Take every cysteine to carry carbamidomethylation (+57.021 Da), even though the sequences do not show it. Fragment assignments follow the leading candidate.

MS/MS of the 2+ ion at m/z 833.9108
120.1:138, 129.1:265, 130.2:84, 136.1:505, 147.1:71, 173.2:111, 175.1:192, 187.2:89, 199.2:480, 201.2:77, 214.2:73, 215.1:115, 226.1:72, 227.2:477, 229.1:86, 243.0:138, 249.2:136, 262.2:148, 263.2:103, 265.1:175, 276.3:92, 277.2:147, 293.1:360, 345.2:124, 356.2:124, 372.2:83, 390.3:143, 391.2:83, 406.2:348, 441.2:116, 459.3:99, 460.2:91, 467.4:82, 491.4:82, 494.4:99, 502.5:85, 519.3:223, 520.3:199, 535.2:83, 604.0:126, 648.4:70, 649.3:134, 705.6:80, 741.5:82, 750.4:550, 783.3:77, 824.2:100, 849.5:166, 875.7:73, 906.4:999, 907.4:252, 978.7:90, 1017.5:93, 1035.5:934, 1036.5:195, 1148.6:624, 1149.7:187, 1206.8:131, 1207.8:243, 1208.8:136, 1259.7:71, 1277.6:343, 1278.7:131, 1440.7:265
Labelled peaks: 136.1 [Imm-Y], 175.1 [y1], 199.2 [a2], 227.2 [b2], 262.2 [y2], 372.2 [b3-18], 390.3 [b3], 491.4 [a4], 519.3 [b4], 520.3 [y4], 649.3 [y5], 750.4 [y6], 849.5 [y7], 906.4 [y8], 907.4 [y8 13C], 1017.5 [y9-18], 1035.5 [y9], 1036.5 [y9 13C], 1148.6 [y10], 1149.7 [y10 13C], 1277.6 [y11], 1278.7 [y11 13C], 1440.7 [y12]
Best hit: ILYELEGVTEEESR
Confidence: secure, 99%
Lower-ranked matches: none in contention
Calculated mass: 1665.8097 Da; Error: -1.6 ppm; Matched intensity: 60%; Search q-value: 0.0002

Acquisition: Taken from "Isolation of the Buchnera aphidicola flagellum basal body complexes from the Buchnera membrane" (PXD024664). The analysed material came from Buchnera aphidicola str. APS (Acyrthosiphon pisum). Experimental condition: strain: APS (symbiont of Acyrthosiphon pisum); material: Buchnera cells isolated from pea aphids; host: Acyrthosiphon pisum line LSR1, 4th instar. Enzyme: trypsin. Instrument | Orbitrap Fusion. Fragment masses are of low resolution, good to about 0.5 m/z.